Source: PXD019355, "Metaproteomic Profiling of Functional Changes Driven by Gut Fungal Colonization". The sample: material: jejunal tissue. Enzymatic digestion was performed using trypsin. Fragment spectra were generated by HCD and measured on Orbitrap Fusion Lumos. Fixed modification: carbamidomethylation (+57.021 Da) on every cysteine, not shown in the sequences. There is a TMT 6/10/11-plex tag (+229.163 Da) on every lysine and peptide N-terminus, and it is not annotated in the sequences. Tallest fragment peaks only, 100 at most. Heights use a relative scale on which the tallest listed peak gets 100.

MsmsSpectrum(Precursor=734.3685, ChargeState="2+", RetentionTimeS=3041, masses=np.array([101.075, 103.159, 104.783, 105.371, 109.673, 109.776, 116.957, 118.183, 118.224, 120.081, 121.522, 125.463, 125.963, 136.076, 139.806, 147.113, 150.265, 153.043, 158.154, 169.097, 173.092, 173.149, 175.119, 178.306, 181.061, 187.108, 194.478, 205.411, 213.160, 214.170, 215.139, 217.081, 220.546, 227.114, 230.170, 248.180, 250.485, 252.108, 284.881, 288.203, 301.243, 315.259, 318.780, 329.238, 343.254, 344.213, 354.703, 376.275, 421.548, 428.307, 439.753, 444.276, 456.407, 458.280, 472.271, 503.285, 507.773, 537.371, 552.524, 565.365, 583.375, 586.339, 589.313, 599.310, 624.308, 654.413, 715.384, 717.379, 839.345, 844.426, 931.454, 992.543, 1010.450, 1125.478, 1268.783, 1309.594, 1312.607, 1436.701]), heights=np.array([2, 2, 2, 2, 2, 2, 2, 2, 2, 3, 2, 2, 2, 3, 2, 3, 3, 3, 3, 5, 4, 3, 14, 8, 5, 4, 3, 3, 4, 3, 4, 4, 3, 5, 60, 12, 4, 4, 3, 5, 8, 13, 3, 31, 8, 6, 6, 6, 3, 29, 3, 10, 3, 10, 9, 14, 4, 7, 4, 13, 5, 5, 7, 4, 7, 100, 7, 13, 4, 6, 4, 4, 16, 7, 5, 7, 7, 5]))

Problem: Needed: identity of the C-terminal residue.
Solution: That is arginine (R).

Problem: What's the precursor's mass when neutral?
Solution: The value is 1466.722 Da, the product of (m/z − 1.00728) and 2.

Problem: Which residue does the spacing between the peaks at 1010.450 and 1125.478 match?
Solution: Peak-to-peak difference 115.028; matches aspartate (D), residue mass 115.027.

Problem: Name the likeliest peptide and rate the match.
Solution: LDQEESFSQR (very strong, 99%)

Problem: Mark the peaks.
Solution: imm F (120.08), y1 (175.12), tag ion (230.17), a1 (315.26), b1 (343.25), b2 (458.28), b3 (586.34), y5 (624.31), b4 (715.38), b5 (844.43), b6 (931.45), y8 (1010.45), y9 (1125.48)

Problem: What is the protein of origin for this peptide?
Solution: Apoptotic protease-activating factor 1 (Apaf1, O88879), residues 206 to 215.

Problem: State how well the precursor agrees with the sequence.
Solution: Compared with the calculated m/z (734.3675), the error amounts to +1.4 ppm.

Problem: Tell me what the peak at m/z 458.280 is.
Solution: Peak m/z 458.280 -> b2: the first 2 residues (LD), charge 1+.

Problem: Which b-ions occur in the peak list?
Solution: b1, b2, b3, b4, b5 and b6.